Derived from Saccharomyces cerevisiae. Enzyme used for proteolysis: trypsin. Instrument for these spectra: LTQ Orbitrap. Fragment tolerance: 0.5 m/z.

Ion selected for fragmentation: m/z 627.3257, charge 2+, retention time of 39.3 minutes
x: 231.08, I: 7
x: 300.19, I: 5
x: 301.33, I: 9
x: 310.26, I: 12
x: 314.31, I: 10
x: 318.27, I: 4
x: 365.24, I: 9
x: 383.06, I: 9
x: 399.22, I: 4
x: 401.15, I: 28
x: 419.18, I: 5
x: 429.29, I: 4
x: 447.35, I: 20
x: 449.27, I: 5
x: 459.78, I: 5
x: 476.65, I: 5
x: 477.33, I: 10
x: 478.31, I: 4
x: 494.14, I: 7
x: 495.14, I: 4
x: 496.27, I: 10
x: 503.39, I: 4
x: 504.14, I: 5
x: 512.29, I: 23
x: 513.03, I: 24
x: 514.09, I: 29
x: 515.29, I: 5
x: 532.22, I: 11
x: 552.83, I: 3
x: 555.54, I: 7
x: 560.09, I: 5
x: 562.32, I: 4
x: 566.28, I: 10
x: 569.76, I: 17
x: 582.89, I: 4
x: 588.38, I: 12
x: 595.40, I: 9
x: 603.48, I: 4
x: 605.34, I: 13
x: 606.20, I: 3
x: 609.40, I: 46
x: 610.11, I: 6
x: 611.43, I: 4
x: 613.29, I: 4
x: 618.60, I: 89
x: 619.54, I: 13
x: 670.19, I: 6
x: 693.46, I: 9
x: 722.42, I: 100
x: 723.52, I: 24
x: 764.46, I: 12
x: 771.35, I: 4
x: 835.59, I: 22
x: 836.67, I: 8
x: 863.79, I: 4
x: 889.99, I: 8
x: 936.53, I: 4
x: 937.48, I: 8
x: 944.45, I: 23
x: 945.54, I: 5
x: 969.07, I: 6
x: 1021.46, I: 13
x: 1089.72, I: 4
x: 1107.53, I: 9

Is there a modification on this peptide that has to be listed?
Yes, the peptide is modified: a heavy SILAC label on K11.

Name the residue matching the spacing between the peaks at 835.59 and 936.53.
Here the gap is 100.94, a match for threonine (T) with its residue mass of 101.05.

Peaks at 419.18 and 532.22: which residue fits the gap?
The spacing of 113.04 matches leucine or isoleucine (L/I), whose residue mass is 113.08.

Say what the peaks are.
566.28 -> y4+ | 722.42 -> y6+ +VG | 835.59 -> y7+ +I | 936.53 -> y8+ +T | 512.29 -> y9++ +S | 569.76 -> y10++ +D | 231.08 -> b2+ +DD | 318.27 -> b3+ +S | 419.18 -> b4+ +T | 532.22 -> b5+ +I | 300.19 -> b3-H2O+ | 401.15 -> b4-H2O+ | 514.09 -> b5-H2O+ | 613.29 -> b6-H2O+ | 670.19 -> b7-H2O+ | 618.60 -> prec-H2O++ | 515.29 -> b5-H2O+ isotope | 723.52 -> y6+ isotope | 836.67 -> y7+ isotope

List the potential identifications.
DDSTIVGLHYK[Label:13C(6)] (almost certain, 98%)